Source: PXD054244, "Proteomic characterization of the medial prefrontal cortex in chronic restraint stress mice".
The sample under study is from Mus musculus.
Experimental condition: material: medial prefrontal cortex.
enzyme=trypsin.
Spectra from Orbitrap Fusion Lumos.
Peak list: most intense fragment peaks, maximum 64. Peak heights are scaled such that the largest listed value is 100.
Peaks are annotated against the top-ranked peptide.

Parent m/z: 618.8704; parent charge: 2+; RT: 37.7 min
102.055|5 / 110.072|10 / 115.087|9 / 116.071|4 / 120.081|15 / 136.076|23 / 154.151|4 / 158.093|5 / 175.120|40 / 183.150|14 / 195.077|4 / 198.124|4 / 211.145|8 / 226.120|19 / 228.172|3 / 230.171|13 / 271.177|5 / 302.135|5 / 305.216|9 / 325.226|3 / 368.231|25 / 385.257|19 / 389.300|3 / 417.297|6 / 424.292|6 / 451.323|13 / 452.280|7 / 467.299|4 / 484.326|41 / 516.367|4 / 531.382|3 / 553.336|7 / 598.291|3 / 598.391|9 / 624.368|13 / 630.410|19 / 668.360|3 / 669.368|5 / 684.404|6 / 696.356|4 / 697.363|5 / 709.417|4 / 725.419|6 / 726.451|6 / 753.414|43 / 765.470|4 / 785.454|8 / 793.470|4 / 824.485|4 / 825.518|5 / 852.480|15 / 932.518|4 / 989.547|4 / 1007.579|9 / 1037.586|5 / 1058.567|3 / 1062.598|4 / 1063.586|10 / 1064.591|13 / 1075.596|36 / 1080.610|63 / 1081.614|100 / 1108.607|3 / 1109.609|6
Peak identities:
102.055 imm. E
120.081 imm. F
158.093 y1-NH3+
175.120 y1+
271.177 y2-NH3+
302.135 int(TAE)
305.216 tag ion
368.231 y3-NH3+
385.257 y3+
424.292 a1+
452.280 b1+
467.299 y4-NH3+
484.326 y4+
553.336 b2+
624.368 b3+
684.404 y6+
725.419 a4+
753.414 b4+
785.454 y7+
824.485 a5+
852.480 b5+
Suggested sequence: (tmtpro)-FTAEVPIR
Probability correct: 99%
Formula: C51[13C]7H94N12[15N]2O15 | Calculated mass: 1235.7199 Da | Mass error: +5.2 ppm | Matched intensity: 38% | Cleavages seen: 6 of 7 | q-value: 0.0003 | Protein match: Autophagy-related protein 2 homolog B (Atg2b, Q80XK6) | Species: Mus musculus | Observed mass: 1235.726 Da